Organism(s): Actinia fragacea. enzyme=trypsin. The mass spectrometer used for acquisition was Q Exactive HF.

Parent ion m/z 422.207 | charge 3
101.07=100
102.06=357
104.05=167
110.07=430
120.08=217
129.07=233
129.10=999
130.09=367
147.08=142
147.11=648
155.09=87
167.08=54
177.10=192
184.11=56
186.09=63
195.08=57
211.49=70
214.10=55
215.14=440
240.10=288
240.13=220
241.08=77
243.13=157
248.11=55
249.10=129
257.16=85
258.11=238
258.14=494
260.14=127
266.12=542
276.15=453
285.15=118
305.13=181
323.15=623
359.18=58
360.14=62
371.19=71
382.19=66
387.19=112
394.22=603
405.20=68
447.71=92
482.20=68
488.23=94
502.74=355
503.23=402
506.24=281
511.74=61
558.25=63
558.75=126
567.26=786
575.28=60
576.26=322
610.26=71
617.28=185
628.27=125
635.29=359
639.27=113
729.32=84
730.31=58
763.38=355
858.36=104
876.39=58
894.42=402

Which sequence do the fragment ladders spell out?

Precursor (3+) at m/z 422.207: neutral mass 1263.599 Da.

The y-ion series, read from the C-terminus, with a start of 19.018 (water plus a proton):
y1 147.11: +128.09 = K
y2 276.15: +129.04 = E
y3 405.20: +129.05 = E
y4 506.24: +101.04 = T
y5 635.29: +129.05 = E
y6 763.38: +128.09 = K
y7 894.42: +131.04 = M
Last y ion to MH+: 370.19 = a gap of unknown composition

For the b series, read from the N-terminus and start from a proton (1.007):
b2 243.13: +242.12 = possibly E + L/I, or K + N (order not shown)
b3 371.19: +128.06 = Q

These steps get as far as [242.12 Da]QMKETEEK, leaving the gaps open.

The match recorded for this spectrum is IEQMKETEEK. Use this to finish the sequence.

IE weighs 242.127, for the gap of 242.12.
Whole peptide: calculated 1263.602 Da, measured 1263.599.

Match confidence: 99%
Interpreted peaks: 101.07 (imm(Q)), 102.06 (imm(E)), 104.05 (imm(M)), 129.10 (y1-H2O), 130.09 (y1-NH3), 147.11 (y1), 215.14 (a2), 240.10 (int. EQ-H2O), 243.13 (b2), 258.11 (int. EQ), 258.14 (y2-H2O), 260.14 (int. MK), 276.15 (y2), 360.14 (int. ETE), 371.19 (b3), 382.19 (y6²⁺), 387.19 (y3-H2O), 405.20 (y3), 447.71 (y7²⁺), 488.23 (y4-H2O), 502.74 (y8-H2O²⁺), 503.23 (y8-NH3²⁺), 506.24 (y4), 511.74 (y8²⁺), 567.26 (y9-H2O²⁺), 576.26 (y9²⁺), 617.28 (y5-H2O), 635.29 (y5), 763.38 (y6), 894.42 (y7)